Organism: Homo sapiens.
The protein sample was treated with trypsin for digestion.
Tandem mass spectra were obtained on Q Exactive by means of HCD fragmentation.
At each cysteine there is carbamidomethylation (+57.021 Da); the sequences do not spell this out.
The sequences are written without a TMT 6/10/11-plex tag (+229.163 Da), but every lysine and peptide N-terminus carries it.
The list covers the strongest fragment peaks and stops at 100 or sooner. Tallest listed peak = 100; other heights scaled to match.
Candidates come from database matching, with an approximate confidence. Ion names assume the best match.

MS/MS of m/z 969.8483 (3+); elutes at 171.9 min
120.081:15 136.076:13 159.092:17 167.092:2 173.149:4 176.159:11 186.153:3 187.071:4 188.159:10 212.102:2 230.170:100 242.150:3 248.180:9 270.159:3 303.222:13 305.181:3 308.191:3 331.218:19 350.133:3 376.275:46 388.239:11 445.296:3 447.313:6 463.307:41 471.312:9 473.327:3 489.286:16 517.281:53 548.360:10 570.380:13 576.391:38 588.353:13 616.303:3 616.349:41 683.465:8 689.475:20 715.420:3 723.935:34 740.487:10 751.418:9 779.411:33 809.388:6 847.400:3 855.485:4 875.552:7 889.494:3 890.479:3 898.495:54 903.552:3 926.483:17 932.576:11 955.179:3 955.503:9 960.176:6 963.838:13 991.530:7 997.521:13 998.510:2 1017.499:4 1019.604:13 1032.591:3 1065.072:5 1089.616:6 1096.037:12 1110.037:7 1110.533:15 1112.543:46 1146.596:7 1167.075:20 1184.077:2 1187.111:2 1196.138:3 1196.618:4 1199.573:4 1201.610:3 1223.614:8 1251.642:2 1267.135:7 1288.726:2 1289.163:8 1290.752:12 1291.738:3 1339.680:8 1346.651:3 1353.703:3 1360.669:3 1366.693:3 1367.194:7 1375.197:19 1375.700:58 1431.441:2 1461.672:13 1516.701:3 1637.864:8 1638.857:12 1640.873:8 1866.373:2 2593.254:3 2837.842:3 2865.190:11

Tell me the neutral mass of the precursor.
Evaluating 3 × (m/z − 1.00728) gives 2906.523 Da.

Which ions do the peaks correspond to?
120.081	imm F
136.076	imm Y
159.092	imm W
187.071	int. GE
230.170	cleaved tag
303.222	a1+
331.218	b1+
350.133	int. DSF
376.275	y1+
388.239	b2+
445.296	y2-H2O+
463.307	y2+
489.286	a3+
517.281	b3+
576.391	y3+
588.353	a4+
616.349	b4+
689.475	y4+
715.420	y11-NH3++
723.935	y11++
751.418	a5+
779.411	b5+
809.388	b12++
875.552	y5+
889.494	y14-H2O++
898.495	y14++
926.483	b6+
932.576	y6+
963.838	precursor-H2O+++
991.530	y16++
997.521	b7+
1019.604	y7+
1065.072	y17++
1110.037	b18++
1110.533	b18++ iso1
1112.543	b8+
1146.596	y18++
1196.138	y19++
1199.573	b9+
1251.642	y20-H2O++
1289.163	y21++
1290.752	y10+
1346.651	b10+
1461.672	b11+

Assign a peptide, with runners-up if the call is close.
TGEVYFADSFDRGTLSGWILSK
Assignment confidence: high

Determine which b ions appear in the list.
b1, b2, b3, b4, b5, b6, b7, b8, b9, b10, b11, b12 and b18.